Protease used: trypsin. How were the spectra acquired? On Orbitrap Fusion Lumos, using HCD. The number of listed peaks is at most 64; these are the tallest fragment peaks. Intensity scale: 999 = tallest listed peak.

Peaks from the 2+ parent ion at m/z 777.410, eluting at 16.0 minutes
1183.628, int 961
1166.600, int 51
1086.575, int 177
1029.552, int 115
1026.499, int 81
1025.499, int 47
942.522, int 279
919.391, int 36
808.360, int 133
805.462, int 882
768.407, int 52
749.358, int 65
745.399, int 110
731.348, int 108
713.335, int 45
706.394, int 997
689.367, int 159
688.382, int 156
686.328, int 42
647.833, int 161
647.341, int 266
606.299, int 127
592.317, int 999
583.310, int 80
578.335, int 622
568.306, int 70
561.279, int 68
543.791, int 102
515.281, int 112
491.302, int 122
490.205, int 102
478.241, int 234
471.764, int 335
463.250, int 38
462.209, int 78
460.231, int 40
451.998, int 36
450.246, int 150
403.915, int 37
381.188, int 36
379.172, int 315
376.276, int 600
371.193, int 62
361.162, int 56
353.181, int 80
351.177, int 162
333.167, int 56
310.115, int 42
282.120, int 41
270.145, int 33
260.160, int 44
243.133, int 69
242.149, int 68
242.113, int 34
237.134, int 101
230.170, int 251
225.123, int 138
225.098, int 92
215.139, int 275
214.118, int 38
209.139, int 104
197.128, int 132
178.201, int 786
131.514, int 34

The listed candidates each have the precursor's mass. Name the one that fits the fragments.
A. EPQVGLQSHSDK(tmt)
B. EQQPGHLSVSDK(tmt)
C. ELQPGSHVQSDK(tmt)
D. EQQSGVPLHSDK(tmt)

C, that is, ELQPGSHVQSDK(tmt). b and y ions that find a matching peak: 3 for A, 3 for B, 16 for C and 3 for D.

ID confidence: 99%
What each peak is: 209.139 (HV-CO internal) | 215.139 (a2) | 225.098 (SH internal) | 225.123 (b2-H2O) | 230.170 (tag ion) | 237.134 (HV internal) | 242.113 (PGS internal) | 242.149 (LQ internal) | 243.133 (b2) | 282.120 (GSH internal) | 353.181 (b3-H2O) | 371.193 (b3) | 376.276 (y1) | 379.172 (PGSH internal) | 381.188 (GSHV internal) | 463.250 (y6-NH3(2+)) | 471.764 (y6(2+)) | 478.241 (PGSHV internal) | 491.302 (y2) | 515.281 (y7(2+)) | 543.791 (y8(2+)) | 578.335 (y3) | 583.310 (y9-H2O(2+)) | 592.317 (y9(2+)) | 606.299 (PGSHVQ internal) | 647.341 (y10-H2O(2+)) | 647.833 (y10-NH3(2+)) | 688.382 (y4-H2O) | 689.367 (y4-NH3) | 706.394 (y4) | 731.348 (b7-H2O) | 749.358 (b7) | 768.407 (precursor-H2O(2+)) | 805.462 (y5) | 942.522 (y6) | 1029.552 (y7) | 1086.575 (y8) | 1166.600 (y9-NH3) | 1183.628 (y9)